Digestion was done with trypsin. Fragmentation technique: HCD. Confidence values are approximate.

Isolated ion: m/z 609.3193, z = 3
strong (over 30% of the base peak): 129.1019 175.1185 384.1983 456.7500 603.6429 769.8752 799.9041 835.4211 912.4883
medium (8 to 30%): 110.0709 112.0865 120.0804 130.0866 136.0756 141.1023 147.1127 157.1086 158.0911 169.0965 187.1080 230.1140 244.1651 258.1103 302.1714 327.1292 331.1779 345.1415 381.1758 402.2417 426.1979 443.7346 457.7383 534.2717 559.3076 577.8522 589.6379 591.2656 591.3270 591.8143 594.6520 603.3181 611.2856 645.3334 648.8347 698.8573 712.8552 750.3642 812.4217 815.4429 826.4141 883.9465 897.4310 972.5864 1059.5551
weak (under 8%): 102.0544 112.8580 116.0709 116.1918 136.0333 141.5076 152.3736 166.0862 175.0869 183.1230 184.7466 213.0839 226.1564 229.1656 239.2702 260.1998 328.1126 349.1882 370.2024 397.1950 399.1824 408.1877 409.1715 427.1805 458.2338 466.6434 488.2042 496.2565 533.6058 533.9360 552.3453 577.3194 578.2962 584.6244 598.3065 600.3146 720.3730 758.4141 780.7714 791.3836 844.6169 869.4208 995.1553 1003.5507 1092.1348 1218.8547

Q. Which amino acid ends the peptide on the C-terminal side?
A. That is arginine (R).

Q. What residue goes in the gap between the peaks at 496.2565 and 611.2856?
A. A difference of 115.0291 is observed; it matches aspartate (D), residue mass 115.0269.

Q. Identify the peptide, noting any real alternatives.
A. RAPGNDRFPGLNENLR
Probability: 0.99

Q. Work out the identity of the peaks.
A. 603.6429 (precursor-NH3^3), 912.4883 (y8), 799.9041 (y14^2), 384.1983 (b7^2), 835.4211 (y15^2), 769.8752 (b14^2), 175.1185 (y1), 456.7500 (y8^2), 120.0804 (F immonium), 611.2856 (b6), 712.8552 (b13^2), 750.3642 (b7-NH3), 1059.5551 (y9), 157.1086 (y1-H2O), 457.7383 (b8^2), 815.4429 (y7), 141.1023 (internal AP-CO), 603.3181 (precursor-H2O^3), 534.2717 (y14^3+2i), 826.4141 (b15^2), 112.0865 (R-NH3 immonium), 169.0965 (internal AP), 402.2417 (y3), 645.3334 (y5), 897.4310 (b8-NH3), 158.0911 (y1-NH3), 791.3836 (y14-NH3^2), 496.2565 (b5), 533.9360 (y14^3+i), 533.6058 (y14^3), 758.4141 (y6), 102.0544 (E immonium)